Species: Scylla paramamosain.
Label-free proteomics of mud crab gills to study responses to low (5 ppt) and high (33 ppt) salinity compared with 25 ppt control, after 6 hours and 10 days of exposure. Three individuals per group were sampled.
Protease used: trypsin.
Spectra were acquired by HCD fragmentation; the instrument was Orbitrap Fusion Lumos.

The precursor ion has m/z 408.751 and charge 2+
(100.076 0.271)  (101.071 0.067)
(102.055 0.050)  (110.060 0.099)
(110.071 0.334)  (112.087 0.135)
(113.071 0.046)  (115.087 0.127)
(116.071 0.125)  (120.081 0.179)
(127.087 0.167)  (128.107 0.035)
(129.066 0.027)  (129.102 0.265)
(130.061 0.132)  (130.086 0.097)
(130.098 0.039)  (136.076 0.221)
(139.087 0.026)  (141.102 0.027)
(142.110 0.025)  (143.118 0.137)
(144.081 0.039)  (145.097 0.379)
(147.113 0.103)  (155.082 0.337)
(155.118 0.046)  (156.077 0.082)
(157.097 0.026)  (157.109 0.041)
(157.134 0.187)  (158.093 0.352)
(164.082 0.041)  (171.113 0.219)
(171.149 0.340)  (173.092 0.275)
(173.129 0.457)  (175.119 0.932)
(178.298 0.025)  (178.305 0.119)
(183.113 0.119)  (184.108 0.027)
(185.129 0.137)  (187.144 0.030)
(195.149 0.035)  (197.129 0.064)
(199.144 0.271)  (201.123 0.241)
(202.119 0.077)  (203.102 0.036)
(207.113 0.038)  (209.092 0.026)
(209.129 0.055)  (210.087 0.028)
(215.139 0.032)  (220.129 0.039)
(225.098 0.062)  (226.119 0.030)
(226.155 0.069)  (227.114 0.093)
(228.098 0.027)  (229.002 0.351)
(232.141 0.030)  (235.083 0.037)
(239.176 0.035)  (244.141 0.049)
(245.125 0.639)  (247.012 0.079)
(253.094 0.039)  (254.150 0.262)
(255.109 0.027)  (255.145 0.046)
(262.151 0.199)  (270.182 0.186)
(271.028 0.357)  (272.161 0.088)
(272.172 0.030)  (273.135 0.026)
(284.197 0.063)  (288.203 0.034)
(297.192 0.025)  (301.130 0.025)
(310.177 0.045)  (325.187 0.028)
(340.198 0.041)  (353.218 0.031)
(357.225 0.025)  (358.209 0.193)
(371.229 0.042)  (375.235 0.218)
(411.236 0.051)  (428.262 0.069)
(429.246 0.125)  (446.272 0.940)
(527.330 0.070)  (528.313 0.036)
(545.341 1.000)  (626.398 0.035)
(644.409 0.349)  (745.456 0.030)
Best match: ATVVALSR, 99%
Mods: none
Theoretical neutral mass: 815.4865 Da
Intensity explained: 65%
Bonds covered: 7 of 7
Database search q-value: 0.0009
Protein: Fructose-bisphosphate aldolase (O3P69_001660, A0AAW0UZ95)
Protein positions: 252-259
Protein's organism: Scylla paramamosain
Observed mass: 815.487 Da
Order taken from the database: none
Explained peaks:
- 112.087: immonium R-NH3
- 143.118: VA-CO internal
- 145.097: a2
- 155.082: b2-H2O
- 157.109: y1-H2O
- 157.134: AL-CO internal
- 158.093: y1-NH3
- 171.113: VA internal
- 171.149: VV-CO internal
- 173.092: b2
- 173.129: TV-CO internal
- 175.119: y1
- 183.113: TV-H2O internal
- 185.129: AL internal
- 199.144: VV internal
- 201.123: TV internal
- 244.141: y2-H2O
- 245.125: y2-NH3
- 254.150: b3-H2O
- 262.151: y2
- 270.182: VVA internal
- 272.161: b3
- 284.197: VAL internal
- 353.218: b4-H2O
- 357.225: y3-H2O
- 358.209: y3-NH3
- 371.229: b4
- 375.235: y3
- 428.262: y4-H2O
- 429.246: y4-NH3
- 446.272: y4
- 527.330: y5-H2O
- 528.313: y5-NH3
- 545.341: y5
- 626.398: y6-H2O
- 644.409: y6
- 745.456: y7